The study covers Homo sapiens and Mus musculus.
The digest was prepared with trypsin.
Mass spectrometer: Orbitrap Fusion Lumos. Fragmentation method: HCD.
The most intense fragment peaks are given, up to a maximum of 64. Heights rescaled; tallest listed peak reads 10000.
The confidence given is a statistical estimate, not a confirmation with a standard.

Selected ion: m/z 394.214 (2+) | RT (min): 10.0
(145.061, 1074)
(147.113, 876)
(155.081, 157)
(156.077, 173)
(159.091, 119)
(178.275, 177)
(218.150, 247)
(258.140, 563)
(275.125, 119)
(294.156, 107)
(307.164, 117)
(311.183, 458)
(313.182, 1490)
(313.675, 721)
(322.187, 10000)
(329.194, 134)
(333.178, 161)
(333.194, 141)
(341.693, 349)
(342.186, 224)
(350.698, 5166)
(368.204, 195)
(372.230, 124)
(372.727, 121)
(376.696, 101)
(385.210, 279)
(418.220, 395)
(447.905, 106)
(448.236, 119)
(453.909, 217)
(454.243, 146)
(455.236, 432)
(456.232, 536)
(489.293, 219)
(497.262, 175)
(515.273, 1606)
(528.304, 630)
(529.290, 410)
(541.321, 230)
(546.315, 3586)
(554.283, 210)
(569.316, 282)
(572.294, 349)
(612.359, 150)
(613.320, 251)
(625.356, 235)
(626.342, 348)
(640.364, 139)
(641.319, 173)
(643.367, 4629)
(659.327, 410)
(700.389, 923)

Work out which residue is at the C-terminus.
The residue is lysine (K).

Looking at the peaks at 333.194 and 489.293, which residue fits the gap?
The observed gap, 156.099, agrees with the residue mass of arginine (R), 156.101.

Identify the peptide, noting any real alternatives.
SGPGRWK
Conf.: high
Lower-ranked matches: nothing close

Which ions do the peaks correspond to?
y1 147.11; y2 333.19; y3 489.29; y4 546.32; y5 643.37; y5^2 322.19; y6 700.39; y6^2 350.70; b2 145.06; b5 455.24; b6 641.32; y4-H2O 528.30; y4-NH3 529.29; y5-NH3 626.34; y5-NH3^2 313.68; y6-NH3^2 342.19; a6 613.32; precursor-H2O^2 385.21; internal GP 155.08; internal PGR 311.18; internal GPGR 368.20; internal PGRW 497.26; W immonium 159.09

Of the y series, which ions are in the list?
y1, y2, y3, y4, y5 and y6.

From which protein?
Afadin (AFDN, P55196, Homo sapiens), residues 1338 to 1344; number of other genes with the same peptide: 1.